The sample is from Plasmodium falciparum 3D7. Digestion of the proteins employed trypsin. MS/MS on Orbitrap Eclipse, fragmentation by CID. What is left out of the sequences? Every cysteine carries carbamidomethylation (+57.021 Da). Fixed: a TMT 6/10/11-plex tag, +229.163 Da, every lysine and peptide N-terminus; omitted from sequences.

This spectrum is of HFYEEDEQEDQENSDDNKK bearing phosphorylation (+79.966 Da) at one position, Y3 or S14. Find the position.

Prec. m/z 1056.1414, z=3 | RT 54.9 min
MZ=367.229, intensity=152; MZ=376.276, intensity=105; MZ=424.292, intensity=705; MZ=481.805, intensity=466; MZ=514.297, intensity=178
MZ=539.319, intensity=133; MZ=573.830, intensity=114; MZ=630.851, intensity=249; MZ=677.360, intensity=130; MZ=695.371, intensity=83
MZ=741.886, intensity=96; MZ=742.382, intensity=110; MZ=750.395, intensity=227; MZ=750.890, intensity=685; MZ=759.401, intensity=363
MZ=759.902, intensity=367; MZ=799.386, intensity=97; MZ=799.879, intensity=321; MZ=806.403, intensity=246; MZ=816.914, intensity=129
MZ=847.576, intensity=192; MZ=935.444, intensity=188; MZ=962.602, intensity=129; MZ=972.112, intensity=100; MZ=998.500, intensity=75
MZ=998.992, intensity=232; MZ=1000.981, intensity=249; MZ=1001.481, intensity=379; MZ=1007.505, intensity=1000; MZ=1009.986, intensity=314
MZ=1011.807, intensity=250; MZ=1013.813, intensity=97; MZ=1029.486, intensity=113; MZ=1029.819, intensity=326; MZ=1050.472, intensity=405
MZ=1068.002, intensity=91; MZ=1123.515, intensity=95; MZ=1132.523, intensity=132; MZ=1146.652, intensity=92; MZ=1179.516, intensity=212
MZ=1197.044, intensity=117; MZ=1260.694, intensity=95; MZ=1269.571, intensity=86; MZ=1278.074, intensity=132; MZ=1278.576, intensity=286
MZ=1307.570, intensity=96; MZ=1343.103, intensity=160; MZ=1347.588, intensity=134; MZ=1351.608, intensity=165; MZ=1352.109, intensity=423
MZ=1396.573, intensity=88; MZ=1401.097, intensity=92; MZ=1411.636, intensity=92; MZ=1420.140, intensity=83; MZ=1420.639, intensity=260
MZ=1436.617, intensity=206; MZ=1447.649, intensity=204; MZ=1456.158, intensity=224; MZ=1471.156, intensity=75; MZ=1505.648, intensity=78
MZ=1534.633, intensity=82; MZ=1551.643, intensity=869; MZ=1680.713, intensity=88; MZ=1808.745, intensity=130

A fit to b(4)+ at 806.403, b(7)+ at 1179.516 and b(10)+ at 1551.643 is obtained with S14 and not with Y3. The location is S14: HFYEEDEQEDQENS(+79.97)DDNKK.

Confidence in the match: secure
Annotated peaks:
| m/z | ion |
|---|---|
| 376.276 | y(1)+ |
| 847.576 | y(3)+ |
| 424.292 | y(3)++ |
| 962.602 | y(4)+ |
| 481.805 | y(4)++ |
| 539.319 | y(5)++ |
| 367.229 | b(1)+ |
| 514.297 | b(2)+ |
| 677.360 | b(3)+ |
| 806.403 | b(4)+ |
| 935.444 | b(5)+ |
| 1050.472 | b(6)+ |
| 1179.516 | b(7)+ |
| 1307.570 | b(8)+ |
| 1436.617 | b(9)+ |
| 1551.643 | b(10)+ |
| 1808.745 | b(12)+ |
| 1146.652 | y(6)-H3PO4+ |
| 573.830 | y(6)-H3PO4++ |
| 1260.694 | y(7)-H3PO4+ |
| 630.851 | y(7)-H3PO4++ |
| 695.371 | y(8)-H3PO4++ |
| 759.401 | y(9)-H3PO4++ |
| 799.386 | y(9)-H2O++ |
| 799.879 | y(9)-NH3++ |
| 816.914 | y(10)-H3PO4++ |
| 1009.986 | y(13)-H3PO4++ |
| 1278.074 | y(17)-H3PO4++ |
| 1351.608 | y(18)-H3PO4++ |
| 759.902 | y(9)-H3PO4++ M+1 |
| 1278.576 | y(17)-H3PO4++ M+1 |
| 1352.109 | y(18)-H3PO4++ M+1 |